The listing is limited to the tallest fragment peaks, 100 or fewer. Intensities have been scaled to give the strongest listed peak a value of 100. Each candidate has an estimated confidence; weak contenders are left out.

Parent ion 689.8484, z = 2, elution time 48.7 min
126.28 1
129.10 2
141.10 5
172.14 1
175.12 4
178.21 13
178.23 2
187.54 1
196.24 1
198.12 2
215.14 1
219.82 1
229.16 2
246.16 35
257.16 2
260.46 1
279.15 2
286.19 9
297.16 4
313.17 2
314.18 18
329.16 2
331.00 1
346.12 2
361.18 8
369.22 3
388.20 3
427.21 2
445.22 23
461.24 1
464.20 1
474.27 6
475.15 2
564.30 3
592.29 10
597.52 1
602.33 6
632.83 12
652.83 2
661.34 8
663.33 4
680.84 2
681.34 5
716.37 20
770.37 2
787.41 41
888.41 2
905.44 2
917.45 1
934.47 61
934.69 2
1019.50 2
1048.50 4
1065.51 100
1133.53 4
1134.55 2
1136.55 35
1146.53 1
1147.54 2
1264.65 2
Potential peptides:
1. K[+114.0429]AMFANQLDAR	high, 99%
Mods: a diglycine remnant of ubiquitin on K1 | Formula: C58H95N19O18S | Backbone bonds with an ion: 10 of 10 | Protein match: Fanconi anemia group I protein (FANCI, Q9NVI1) | Taxon: Homo sapiens | Neutral mass: 1377.682 Da
Peak identities: 175.12 is y1; 246.16 is y2; 286.19 is a2; 297.16 is b2-NH3; 314.18 is b2; 361.18 is y3; 427.21 is b3-H2O; 445.22 is b3; 474.27 is y4; 564.30 is a4; 592.29 is b4; 602.33 is y5; 663.33 is b5; 680.84 is precursor-H2O^2; 681.34 is precursor-NH3^2; 716.37 is y6; 770.37 is y7-NH3; 787.41 is y7; 888.41 is b7-NH3; 905.44 is b7; 917.45 is y8-NH3; 934.47 is y8; 1048.50 is y9-NH3; 1065.51 is y9; 1136.55 is y10

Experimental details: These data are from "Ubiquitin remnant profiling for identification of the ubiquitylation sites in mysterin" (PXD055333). The material is from Homo sapiens. Protease used: trypsin. The fragmentation method was HCD, and the measurements were made on Orbitrap Fusion Lumos.